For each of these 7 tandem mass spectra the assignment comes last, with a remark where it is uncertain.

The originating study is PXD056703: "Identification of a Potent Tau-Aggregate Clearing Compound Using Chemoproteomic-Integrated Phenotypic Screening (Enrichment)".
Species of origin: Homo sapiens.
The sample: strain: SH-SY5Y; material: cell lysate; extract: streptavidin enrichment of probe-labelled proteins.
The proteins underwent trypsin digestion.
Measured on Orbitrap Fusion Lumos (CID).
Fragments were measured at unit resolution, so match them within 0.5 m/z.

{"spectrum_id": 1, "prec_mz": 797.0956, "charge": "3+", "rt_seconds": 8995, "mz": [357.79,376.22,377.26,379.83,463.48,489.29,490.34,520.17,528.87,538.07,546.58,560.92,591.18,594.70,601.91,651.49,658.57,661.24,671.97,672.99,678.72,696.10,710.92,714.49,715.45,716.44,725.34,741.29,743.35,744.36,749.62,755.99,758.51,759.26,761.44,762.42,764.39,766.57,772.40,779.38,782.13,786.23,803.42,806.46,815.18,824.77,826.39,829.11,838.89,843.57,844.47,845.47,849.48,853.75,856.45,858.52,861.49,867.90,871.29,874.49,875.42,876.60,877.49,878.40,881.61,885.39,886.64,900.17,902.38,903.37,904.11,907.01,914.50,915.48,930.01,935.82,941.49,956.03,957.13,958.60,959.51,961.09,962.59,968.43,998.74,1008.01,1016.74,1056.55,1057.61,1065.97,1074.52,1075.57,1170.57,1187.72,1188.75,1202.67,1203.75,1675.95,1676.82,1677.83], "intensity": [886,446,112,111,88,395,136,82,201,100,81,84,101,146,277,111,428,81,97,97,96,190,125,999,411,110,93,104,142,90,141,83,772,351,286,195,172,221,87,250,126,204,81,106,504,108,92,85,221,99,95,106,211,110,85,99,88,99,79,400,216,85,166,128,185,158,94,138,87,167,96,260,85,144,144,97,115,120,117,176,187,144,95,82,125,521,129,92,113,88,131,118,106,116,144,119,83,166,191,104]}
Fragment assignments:
357.79: y4^2
376.22: y1
377.26: y1 M+1
489.29: y2
490.34: y2 M+1
520.17: b5
538.07: b11^2
601.91: y8^2
658.57: y9^2
714.49: y4
715.45: y4 M+1
743.35: b8-18
758.51: y11^2
761.44: b8
815.18: y12^2
838.89: b16^2
843.57: y5
856.45: b9-18
871.29: y13^2
874.49: b9
875.42: b9 M+1
900.17: y14^2
935.82: y15^2
941.49: y6-17
958.60: y6
1074.52: b11
1187.72: b12
1202.67: y8
1203.75: y8 M+1
What it could be: {"M[+15.9949]ITSAAGIISLLDEDEPQLK[+229.1629]": 0.99}
Modifications: oxidation on M1 and a TMT 6/10/11-plex tag on K20
Calculated monoisotopic mass: 2388.2661 Da
Mass error: -0.5 ppm
Matched intensity: 46%
From protein: 26S proteasome non-ATPase regulatory subunit 1 (PSMD1, Q99460)

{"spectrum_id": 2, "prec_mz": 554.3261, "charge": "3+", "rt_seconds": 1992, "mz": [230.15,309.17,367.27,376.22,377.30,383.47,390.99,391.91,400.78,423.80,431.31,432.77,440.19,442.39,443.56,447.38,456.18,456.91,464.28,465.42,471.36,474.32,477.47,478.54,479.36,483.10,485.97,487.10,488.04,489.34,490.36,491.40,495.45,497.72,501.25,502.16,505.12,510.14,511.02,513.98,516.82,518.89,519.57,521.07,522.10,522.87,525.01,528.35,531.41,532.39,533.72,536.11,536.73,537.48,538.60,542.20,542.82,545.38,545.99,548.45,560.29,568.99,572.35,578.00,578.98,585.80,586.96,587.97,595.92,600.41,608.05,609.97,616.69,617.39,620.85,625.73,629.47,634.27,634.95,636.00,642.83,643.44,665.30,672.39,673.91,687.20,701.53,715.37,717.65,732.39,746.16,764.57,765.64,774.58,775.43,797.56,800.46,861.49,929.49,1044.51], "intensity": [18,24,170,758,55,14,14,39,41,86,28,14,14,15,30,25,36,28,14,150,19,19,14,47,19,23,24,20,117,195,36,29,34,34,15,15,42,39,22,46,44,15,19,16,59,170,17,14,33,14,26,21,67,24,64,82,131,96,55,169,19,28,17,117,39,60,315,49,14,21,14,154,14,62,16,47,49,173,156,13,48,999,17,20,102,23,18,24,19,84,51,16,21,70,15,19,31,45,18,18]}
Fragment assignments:
376.22: y1
377.30: y1 M+1
400.78: b6^2
431.31: y5^2
465.42: b7^2
489.34: y2
490.36: y2 M+1
495.45: y6^2
522.87: b8^2
548.45: precursor-18^3
578.00: b9-18^2
586.96: b9^2
600.41: y3-17
617.39: y3
634.27: b10-18^2
643.44: b10^2
672.39: b5
715.37: y4-17
732.39: y4
800.46: b6
861.49: y5
What it could be: {"K[+229.1629]LGGSQEDQIK[+229.1629]": 0.90, "[+229.1629]-KLGGSQEDQIK[+229.1629]": 0.05}
The peaks do not settle the modification site.
Modifications: a TMT 6/10/11-plex tag on K1 and a TMT 6/10/11-plex tag on K11
Calculated monoisotopic mass: 1659.9561 Da
Mass error: +0.2 ppm
Matched intensity: 54%
From protein: Transaldolase (TALDO1, P37837)

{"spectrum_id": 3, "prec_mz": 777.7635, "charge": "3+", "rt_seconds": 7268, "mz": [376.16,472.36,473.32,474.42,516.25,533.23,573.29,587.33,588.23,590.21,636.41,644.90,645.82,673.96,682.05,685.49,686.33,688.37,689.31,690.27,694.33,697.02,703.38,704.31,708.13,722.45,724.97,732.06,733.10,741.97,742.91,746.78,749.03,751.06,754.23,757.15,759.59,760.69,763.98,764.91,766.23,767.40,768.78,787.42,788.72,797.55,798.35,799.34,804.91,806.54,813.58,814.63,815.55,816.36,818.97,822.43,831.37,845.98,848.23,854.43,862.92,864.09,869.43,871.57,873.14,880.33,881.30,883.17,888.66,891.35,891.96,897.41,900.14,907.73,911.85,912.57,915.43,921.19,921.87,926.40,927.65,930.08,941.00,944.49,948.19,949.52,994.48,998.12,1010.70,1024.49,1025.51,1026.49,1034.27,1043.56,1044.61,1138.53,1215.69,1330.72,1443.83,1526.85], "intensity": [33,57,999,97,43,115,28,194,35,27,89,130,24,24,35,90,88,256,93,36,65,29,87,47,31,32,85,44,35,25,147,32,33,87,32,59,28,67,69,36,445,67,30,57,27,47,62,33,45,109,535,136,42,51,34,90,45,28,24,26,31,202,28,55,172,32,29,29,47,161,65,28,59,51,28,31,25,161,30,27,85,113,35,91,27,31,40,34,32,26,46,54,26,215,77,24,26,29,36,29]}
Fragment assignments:
376.16: y1
473.32: y2
474.42: y2 M+1
516.25: b5-17
533.23: b5
587.33: y3
588.23: y3 M+1
590.21: b6
644.90: y10^2
685.49: y11-18^2
688.37: y4
689.31: y4 M+1
694.33: y11^2
703.38: b7
704.31: b7 M+1
751.06: y12^2
787.42: y5
813.58: b16-18^2
822.43: b16^2
831.37: b8
864.09: b17-18^2
873.14: b17^2
900.14: y15^2
921.19: b18-18^2
930.08: b18^2
944.49: b9
949.52: y16^2
1025.51: b10-18
1043.56: b10
1044.61: b10 M+1
1215.69: b12
1330.72: b13
1443.83: b14
What it could be: {"FTANVGIQIVGDDLTVTNPK[+229.1629]": 0.99}
Modifications: a TMT 6/10/11-plex tag on K20
Calculated monoisotopic mass: 2330.2685 Da
Mass error: +0.1 ppm
Matched intensity: 56%
From protein: Gamma-enolase (ENO2, P09104)

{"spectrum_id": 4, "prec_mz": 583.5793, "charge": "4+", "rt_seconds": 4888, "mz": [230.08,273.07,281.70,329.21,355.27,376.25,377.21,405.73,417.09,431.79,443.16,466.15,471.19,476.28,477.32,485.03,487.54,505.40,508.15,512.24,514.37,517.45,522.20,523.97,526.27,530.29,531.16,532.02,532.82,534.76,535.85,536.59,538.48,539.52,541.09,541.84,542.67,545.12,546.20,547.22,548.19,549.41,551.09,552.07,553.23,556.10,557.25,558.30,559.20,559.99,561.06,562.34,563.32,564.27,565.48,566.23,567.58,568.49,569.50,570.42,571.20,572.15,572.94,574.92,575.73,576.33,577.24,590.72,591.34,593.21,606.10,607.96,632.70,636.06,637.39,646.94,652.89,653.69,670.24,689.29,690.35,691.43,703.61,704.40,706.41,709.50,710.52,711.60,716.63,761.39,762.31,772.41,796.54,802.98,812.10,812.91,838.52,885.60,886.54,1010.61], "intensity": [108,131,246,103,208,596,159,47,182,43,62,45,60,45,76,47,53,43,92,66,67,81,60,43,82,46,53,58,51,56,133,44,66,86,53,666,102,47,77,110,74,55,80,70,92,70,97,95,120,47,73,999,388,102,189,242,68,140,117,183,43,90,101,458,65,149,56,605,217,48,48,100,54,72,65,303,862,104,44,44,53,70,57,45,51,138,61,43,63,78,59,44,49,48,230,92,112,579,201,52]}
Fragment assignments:
281.70: y2^2
329.21: b4^2
355.27: y3^2
376.25: y1
377.21: y1 M+1
508.15: b9^3
514.37: a3
541.84: b10^3
559.20: y9^3
562.34: y2
563.32: y2 M+1
565.48: b6^2
590.72: b11^3
646.94: b7^2
652.89: b12^3
709.50: y3
710.52: y3 M+1
772.41: b5
812.10: b10^2
885.60: b11^2
What it could be: {"[+229.1629]-KIADDK[+229.1629]YNDTFWK[+229.1629]": 0.50, "K[+229.1629]IADDK[+229.1629]YNDTFWK[+229.1629]": 0.45}
The peaks do not settle the modification site.
From protein: Endoplasmin (HSP90B1, P14625)

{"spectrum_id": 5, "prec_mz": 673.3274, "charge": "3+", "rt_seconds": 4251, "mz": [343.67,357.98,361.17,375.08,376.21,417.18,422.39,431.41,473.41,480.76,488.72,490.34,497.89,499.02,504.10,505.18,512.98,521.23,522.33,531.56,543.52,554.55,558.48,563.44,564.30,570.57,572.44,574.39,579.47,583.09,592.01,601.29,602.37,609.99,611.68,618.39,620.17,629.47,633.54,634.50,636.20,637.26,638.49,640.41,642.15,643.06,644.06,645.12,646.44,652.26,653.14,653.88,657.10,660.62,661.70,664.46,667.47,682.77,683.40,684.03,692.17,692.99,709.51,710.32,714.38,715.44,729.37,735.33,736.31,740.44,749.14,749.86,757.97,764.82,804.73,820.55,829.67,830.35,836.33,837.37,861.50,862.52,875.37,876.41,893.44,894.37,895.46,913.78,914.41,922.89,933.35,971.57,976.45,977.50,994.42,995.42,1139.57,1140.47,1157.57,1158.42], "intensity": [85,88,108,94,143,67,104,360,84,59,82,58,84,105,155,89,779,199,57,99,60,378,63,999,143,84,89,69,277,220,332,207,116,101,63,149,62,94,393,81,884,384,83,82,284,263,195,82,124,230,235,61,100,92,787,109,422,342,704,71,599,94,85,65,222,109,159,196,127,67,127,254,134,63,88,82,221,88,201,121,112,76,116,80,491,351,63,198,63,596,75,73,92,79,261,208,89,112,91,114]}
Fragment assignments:
357.98: b5^2
361.17: y2
431.41: b6^2
497.89: y8^2
512.98: b7^2
521.23: y3
522.33: y3 M+1
563.44: b8^2
579.47: y9^2
592.01: b9^2
601.29: b4
633.54: b10-18^2
636.20: y4
637.26: y4 M+1
667.47: precursor-18^3
692.17: b11^2
709.51: y11^2
714.38: b5
715.44: b5 M+1
735.33: y5
740.44: b12-18^2
829.67: b13^2
836.33: y6
837.37: y6 M+1
861.50: b6
862.52: b6 M+1
893.44: y7
894.37: y7 M+1
922.89: b14^2
994.42: y8
995.42: y8 M+1
1157.57: y9
What it could be: {"K[+229.1629]GADIM[+15.9949]YTGTVDC[+57.0215]WR": 0.70, "[+229.1629]-KGADIM[+15.9949]YTGTVDC[+57.0215]WR": 0.30}
The peaks do not settle the modification site.

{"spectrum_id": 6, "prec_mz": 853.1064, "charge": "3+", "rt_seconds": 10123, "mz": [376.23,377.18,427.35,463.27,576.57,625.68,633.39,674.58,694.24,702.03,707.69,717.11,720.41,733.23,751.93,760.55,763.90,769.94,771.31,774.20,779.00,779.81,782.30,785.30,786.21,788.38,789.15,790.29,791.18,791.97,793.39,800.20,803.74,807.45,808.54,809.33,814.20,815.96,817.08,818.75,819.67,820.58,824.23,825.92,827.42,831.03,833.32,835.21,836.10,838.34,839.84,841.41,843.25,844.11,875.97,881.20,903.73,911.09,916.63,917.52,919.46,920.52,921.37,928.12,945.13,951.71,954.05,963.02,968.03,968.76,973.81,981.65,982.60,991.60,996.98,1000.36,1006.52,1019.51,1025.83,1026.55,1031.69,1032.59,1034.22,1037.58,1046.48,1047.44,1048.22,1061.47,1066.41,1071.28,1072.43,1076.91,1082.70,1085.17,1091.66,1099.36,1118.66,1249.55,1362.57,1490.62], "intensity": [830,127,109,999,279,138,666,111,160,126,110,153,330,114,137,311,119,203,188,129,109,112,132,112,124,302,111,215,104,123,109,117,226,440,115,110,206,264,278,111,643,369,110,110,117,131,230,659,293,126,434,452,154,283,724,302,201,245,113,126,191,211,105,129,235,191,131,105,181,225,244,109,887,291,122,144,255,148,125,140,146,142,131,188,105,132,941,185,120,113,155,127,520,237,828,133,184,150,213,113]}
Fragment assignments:
376.23: y1
377.18: y1 M+1
463.27: y2
633.39: y4
720.41: y5
771.31: b8-17
788.38: b8
807.45: y6
808.54: y6 M+1
819.67: b15^2
875.97: b16^2
919.46: b17^2
920.52: y7
921.37: y7 M+1
982.60: b19-18^2
991.60: b19^2
1047.44: b10
1048.22: b20^2
1082.70: b21-18^2
1091.66: b21^2
1249.55: b12
1362.57: b13
1490.62: b14
What it could be: {"VAMQDATAQMAMLQFISSGLSK[+229.1629]": 0.99}
Modifications: a TMT 6/10/11-plex tag on K22
Calculated monoisotopic mass: 2556.2953 Da
Mass error: +0.8 ppm
Matched intensity: 42%
From protein: Aconitate hydratase, mitochondrial (ACO2, Q99798)

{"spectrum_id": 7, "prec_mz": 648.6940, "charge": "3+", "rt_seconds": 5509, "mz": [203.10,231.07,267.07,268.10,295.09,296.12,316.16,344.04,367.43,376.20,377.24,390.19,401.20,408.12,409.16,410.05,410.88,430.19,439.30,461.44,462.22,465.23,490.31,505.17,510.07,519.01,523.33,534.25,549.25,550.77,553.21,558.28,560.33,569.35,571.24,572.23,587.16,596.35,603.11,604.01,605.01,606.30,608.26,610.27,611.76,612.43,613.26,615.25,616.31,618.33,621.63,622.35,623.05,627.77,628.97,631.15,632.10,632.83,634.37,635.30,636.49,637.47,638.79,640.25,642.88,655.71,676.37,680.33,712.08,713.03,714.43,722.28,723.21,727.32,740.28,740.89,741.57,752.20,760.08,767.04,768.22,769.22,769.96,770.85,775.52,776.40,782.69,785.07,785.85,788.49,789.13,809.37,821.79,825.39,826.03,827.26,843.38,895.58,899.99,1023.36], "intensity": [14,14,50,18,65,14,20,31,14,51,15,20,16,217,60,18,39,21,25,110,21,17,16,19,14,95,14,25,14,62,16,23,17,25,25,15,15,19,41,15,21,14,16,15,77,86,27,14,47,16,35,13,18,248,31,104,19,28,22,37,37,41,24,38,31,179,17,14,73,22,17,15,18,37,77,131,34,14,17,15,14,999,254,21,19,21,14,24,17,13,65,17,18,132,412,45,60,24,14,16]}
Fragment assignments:
267.07: a2
295.09: b2
376.20: y1
377.24: y1 M+1
390.19: b3-18
408.12: b3
409.16: b3 M+1
461.44: y4^2
519.01: y5^2
635.30: b6
655.71: y7^2
712.08: y8^2
740.89: y9^2
769.22: y10^2
785.07: b12^2
825.39: y11^2
What it could be: {"M[+15.9949]FIGGLSWDTSK[+229.1629]K[+229.1629]": 0.99}
Modifications: oxidation on M1, a TMT 6/10/11-plex tag on K12 and a TMT 6/10/11-plex tag on K13
Calculated monoisotopic mass: 1943.0592 Da
Mass error: +0.5 ppm
Matched intensity: 43%
From protein: Heterogeneous nuclear ribonucleoprotein D-like (HNRNPDL, O14979)